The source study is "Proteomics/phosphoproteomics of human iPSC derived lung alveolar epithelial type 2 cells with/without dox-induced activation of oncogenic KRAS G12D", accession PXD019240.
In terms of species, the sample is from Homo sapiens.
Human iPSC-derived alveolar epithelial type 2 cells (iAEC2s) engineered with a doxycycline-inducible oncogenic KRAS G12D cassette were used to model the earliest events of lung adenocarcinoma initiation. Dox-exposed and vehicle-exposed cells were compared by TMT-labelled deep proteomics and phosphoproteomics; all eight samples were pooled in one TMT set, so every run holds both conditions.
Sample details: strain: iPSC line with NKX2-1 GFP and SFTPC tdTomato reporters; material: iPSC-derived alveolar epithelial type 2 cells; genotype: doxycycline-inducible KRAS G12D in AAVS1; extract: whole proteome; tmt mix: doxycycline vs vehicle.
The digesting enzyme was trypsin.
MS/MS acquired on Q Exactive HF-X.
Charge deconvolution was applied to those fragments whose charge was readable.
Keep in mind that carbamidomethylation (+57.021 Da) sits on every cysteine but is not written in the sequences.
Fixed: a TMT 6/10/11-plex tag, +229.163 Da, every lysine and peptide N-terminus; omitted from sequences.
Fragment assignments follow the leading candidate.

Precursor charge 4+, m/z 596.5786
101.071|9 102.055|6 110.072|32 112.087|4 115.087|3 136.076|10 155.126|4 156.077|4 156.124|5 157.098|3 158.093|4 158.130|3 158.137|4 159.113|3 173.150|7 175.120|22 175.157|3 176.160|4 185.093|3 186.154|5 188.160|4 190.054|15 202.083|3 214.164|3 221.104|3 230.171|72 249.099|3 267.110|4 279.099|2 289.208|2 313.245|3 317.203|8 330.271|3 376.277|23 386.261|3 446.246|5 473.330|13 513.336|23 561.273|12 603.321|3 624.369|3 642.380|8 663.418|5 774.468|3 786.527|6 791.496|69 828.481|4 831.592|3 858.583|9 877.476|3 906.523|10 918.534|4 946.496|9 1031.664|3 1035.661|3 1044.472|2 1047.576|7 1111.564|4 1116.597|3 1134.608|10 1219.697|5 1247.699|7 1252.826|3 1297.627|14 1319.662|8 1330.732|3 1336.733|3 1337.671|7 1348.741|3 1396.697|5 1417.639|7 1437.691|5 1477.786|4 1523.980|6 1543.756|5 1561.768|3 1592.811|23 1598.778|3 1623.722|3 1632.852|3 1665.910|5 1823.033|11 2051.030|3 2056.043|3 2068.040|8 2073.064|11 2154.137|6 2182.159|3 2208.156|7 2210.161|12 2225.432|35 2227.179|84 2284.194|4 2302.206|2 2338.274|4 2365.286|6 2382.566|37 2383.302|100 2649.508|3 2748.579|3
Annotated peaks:
y1 +R: 175.120
y5: 791.496
y6 +D: 906.523
y10: 1336.733
y12 +KE: 1823.033
b1 +S: 317.203
b2 +E: 446.246
b3 +D: 561.273
b4 +K: 918.534
b5 +E: 1047.576
b6 +S: 1134.608
b7 +L: 1247.699
b8 +T: 1348.741
b9 +E: 1477.786
b10 +D: 1592.811
y1-NH3: 158.093
y5-NH3: 774.468
b6-H2O: 1116.597
b8-H2O: 1330.732
a1: 289.208
a7: 1219.697
p: 2383.302
E immonium: 102.055
R-NH3 immonium: 112.087
cleaved tag: 230.171
Putative IDs:
1. SEDKESLTEDASKTR (confident, 99%)
Mods: only the fixed ones; Molecular formula: C91[13C]12H174N23[15N]3O37; Calculated mass: 2382.2847 Da; Precursor mass error: +0.3 ppm; Share of listed intensity explained: 41%; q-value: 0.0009; Observed mass: 2382.285 Da; Order not shown by the fragments: A11-T14